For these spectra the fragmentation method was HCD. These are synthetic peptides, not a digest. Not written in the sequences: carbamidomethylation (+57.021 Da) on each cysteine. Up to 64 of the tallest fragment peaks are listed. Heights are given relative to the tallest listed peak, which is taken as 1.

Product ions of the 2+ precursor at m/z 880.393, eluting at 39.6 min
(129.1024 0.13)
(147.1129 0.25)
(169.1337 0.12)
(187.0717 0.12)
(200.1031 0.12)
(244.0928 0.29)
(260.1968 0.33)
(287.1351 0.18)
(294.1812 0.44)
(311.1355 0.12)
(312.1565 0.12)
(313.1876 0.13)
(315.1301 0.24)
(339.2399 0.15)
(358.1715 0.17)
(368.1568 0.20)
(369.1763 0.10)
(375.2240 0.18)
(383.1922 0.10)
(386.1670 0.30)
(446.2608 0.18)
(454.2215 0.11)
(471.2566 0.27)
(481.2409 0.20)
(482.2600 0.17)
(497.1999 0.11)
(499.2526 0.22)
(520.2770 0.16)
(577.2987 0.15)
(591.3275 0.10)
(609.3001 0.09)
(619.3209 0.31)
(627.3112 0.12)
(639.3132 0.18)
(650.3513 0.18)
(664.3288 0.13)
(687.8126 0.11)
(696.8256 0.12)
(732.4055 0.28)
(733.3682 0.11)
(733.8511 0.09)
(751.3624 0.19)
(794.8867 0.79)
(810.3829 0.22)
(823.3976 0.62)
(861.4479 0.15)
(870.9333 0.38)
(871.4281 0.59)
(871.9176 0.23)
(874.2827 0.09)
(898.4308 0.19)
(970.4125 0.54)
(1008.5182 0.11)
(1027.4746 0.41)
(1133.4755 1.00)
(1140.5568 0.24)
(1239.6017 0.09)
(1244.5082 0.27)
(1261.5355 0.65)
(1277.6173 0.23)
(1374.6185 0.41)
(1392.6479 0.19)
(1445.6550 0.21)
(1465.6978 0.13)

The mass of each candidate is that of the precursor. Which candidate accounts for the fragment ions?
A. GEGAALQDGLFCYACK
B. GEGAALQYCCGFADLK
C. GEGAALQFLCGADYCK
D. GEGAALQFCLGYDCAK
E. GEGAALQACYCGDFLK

Choose B, GEGAALQYCCGFADLK.

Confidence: secure
Matched peaks: 129.1024 y1-H2O | 147.1129 y1 | 187.0717 b2 | 200.1031 int(GAA) | 244.0928 b3 | 260.1968 y2 | 287.1351 a4 | 313.1876 int(ALQ) | 315.1301 b4 | 358.1715 a5 | 368.1568 b5-H2O | 375.2240 y3 | 386.1670 b5 | 446.2608 y4 | 471.2566 a6 | 481.2409 b6-H2O | 499.2526 b6 | 609.3001 b7-H2O | 627.3112 b7 | 650.3513 y6 | 687.8126 y11++ | 810.3829 y7 | 970.4125 y8 | 1133.4755 y9 | 1244.5082 y10-NH3 | 1261.5355 y10 | 1374.6185 y11 | 1445.6550 y12
Another precursor seems to contribute: IGPVDHIEFSSGPEFK [z=2] - 294.1812 y2 | 482.2600 b5 | 520.2770 y4 | 577.2987 y5 | 619.3209 b6 | 664.3288 y6 | 732.4055 b7 | 751.3624 y7 | 861.4479 b8 | 898.4308 y8 | 1008.5182 b9 | 1027.4746 y9 | 1140.5568 y10 | 1239.6017 b12 | 1277.6173 y11 | 1392.6479 y12 | 1465.6978 b14